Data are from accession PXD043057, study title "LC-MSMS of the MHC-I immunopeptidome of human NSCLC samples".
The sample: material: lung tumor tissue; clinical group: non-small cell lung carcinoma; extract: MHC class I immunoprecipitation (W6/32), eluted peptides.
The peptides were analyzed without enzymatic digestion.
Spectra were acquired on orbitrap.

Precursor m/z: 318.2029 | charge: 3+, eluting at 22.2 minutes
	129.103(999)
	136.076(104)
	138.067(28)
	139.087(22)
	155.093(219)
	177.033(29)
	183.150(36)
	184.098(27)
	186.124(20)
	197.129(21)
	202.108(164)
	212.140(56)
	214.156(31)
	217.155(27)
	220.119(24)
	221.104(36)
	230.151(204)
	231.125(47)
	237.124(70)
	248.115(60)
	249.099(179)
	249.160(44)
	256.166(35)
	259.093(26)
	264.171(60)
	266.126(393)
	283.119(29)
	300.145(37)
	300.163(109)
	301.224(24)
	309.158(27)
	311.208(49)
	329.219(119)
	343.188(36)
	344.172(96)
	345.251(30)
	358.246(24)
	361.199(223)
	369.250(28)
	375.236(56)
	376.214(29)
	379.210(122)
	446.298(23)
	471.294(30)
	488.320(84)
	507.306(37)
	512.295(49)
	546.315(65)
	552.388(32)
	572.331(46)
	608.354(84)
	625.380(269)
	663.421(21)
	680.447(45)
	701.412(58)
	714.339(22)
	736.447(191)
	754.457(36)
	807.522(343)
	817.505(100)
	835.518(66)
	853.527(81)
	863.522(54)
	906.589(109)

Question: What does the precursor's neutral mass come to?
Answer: Computed: 951.587 Da. Method: (m/z − 1.00728) × 3.

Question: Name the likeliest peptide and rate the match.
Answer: HQLKTKVV
Match confidence: secure, 99%

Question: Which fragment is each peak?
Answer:
266.126: b2
807.522: a7
361.199: b3-H2O
736.447: b6
249.099: b2-NH3
379.210: b3
329.219: internal TKV
817.505: b7-H2O
608.354: b5
835.518: b7
248.115: b2-H2O
311.208: internal TKV-H2O
507.306: b4
471.294: internal QLKT
345.251: y3
217.155: y2
358.246: internal KTK
446.298: y4

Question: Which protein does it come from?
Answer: Zinc finger protein AEBP2 (AEBP2, Q6ZN18), residues 468 to 475.

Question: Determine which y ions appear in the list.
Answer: y2, y3 and y4.

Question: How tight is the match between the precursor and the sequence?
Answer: m/z calculated: 318.2028. Resulting error: +0.3 ppm.

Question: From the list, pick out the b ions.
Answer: b2, b3, b4, b5, b6 and b7.